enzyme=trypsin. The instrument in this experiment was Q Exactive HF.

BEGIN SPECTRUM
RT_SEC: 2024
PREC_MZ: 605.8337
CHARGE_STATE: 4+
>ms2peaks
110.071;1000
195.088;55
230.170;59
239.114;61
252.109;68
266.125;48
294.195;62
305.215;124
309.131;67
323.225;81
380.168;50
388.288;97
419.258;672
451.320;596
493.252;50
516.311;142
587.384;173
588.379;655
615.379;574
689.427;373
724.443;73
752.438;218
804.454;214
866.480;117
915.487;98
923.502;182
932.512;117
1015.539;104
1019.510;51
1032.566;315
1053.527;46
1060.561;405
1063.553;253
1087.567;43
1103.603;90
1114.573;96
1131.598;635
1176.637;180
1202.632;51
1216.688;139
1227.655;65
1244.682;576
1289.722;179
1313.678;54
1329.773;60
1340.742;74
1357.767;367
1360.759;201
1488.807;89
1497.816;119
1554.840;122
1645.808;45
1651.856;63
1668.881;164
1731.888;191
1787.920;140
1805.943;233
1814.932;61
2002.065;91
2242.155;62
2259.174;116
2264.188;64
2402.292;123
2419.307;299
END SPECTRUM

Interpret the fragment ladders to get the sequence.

The precursor appears at m/z 605.8337 with charge 4+; its neutral mass is 2419.306 Da.

y fragments, read from the C-terminus, starting with one water and one proton (19.018):
y1 451.320: +432.302 = K(+304.21)
y2 588.379: +137.059 = H
y3 689.427: +101.048 = T
y4 804.454: +115.027 = D
y5 932.512: +128.058 = Q
y6 1063.553: +131.041 = M
y7 1176.637: +113.084 = L/I
y8 1289.722: +113.085 = L/I
y9 1360.759: +71.037 = A
y10 1497.816: +137.057 = H
y11 1554.840: +57.024 = G
y12 1668.881: +114.041 = N
y13 1805.943: +137.062 = H
y15 2002.065: +196.122 = a gap that may be P + V (this step gives no order)
From the final y ion to the full peptide (MH+): 418.25 = N with the terminal +304.21

b series (read from the N-terminus; start 1.007, a proton):
b1 419.258: +418.251 = N with the terminal +304.21
b2 516.311: +97.053 = P
b3 615.379: +99.068 = V
b4 752.438: +137.059 = H
b5 866.480: +114.042 = N
b6 923.502: +57.022 = G
b7 1060.561: +137.059 = H
b8 1131.598: +71.037 = A
b9 1244.682: +113.084 = L/I
b10 1357.767: +113.085 = L/I
b11 1488.807: +131.040 = M
b13 1731.888: +243.081 = a gap that may be D + Q, or E + N, or G + W (this step gives no order)
What is left from the last b ion to MH+ less water: 670.41 = a gap, left open

We match the spectrum to (tmtpro)-NPVHNGHALLMQDTHK(tmtpro), calculated mass 2419.304 Da. Note that the steps do not separate L from I.

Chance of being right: 99%
Peaks accounted for: 110.071 [immonium H], 195.088 [internal GH], 239.114 [internal TH], 252.109 [internal HN], 266.125 [internal GHA], 305.215 [whole tag], 309.131 [internal HNG], 380.168 [internal NGHA], 419.258 [b1+], 451.320 [y1+], 516.311 [b2+], 587.384 [a3+], 588.379 [y2+], 615.379 [b3+], 689.427 [y3+], 724.443 [a4+], 752.438 [b4+], 804.454 [y4+], 866.480 [b5+], 915.487 [y5-NH3+], 923.502 [b6+], 932.512 [y5+], 1032.566 [a7+], 1060.561 [b7+], 1063.553 [y6+], 1103.603 [a8+], 1114.573 [b8-NH3+], 1131.598 [b8+], 1176.637 [y7+], 1216.688 [a9+], 1227.655 [b9-NH3+], 1244.682 [b9+], 1289.722 [y8+], 1329.773 [a10+], 1340.742 [b10-NH3+], 1357.767 [b10+], 1360.759 [y9+], 1488.807 [b11+], 1497.816 [y10+], 1554.840 [y11+], 1651.856 [y12-NH3+], 1668.881 [y12+], 1731.888 [b13+], 1787.920 [y13-H2O+], 1805.943 [y13+], 1814.932 [b14-H2O+], 2002.065 [y15+]